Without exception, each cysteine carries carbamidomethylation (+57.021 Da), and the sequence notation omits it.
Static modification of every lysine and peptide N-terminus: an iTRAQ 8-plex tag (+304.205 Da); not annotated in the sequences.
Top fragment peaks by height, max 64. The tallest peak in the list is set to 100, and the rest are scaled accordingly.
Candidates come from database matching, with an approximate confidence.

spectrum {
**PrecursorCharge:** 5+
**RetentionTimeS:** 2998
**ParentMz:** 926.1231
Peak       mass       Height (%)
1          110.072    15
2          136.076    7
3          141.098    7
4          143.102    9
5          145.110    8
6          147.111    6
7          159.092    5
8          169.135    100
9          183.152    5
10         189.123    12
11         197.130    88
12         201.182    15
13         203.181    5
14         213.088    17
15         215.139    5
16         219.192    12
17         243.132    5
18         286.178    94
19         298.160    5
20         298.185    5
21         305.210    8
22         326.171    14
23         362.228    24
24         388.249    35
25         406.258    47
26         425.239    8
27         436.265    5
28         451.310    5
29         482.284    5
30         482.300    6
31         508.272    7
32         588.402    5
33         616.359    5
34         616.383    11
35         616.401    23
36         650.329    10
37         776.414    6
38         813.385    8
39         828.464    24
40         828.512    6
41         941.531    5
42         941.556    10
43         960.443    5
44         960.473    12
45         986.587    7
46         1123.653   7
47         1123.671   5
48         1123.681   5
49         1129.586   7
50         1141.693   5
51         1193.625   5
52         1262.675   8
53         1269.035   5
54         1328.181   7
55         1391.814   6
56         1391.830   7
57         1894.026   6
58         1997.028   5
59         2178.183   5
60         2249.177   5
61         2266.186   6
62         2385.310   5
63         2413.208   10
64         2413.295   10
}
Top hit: TPLPDIVTIHPPKEEEDYIRPPAAVLSSEIEVPVPVA
Estimated probability: 90%
Modified residues: only the fixed ones | Molecular formula: C198[13C]14H341N49[15N]2O63 | Calculated monoisotopic mass: 4625.5458 Da | Explained intensity: 34% | Backbone bonds with an ion: 9 of 36 | Source protein: KH type-2 domain-containing protein (Ahy_A03g013881, A0A445DWK8) | Position in protein: 202-238 | Precursor neutral mass: 4625.579 Da | Stretches of unproven order: P2-L3, P4-D5, V7-T8, I9-H10, P11-V32, P33-V34, V36-A37
Assignments:
110.072 immonium H
136.076 immonium Y
189.123 y2
286.178 y3
326.171 int. LPD
406.258 b1
425.239 int. PDIV
482.300 y5
588.402 a3
616.401 b3
828.464 b5
941.556 b6
1123.671 b8-H2O
1141.693 b8
1391.814 b10
1894.026 b29-NH3 2+

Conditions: Sample source (organism): Arachis hypogaea. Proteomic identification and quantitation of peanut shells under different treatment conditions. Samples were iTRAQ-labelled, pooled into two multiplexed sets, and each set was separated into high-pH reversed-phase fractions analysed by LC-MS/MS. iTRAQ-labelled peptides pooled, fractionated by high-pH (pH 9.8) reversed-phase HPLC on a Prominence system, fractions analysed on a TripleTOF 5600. Recorded for this sample: run type: fraction series; material: shell; extract: high-pH reversed-phase peptide fraction; itraq channels: mixed treatment conditions. Protease used: trypsin. Data were collected on TripleTOF 5600.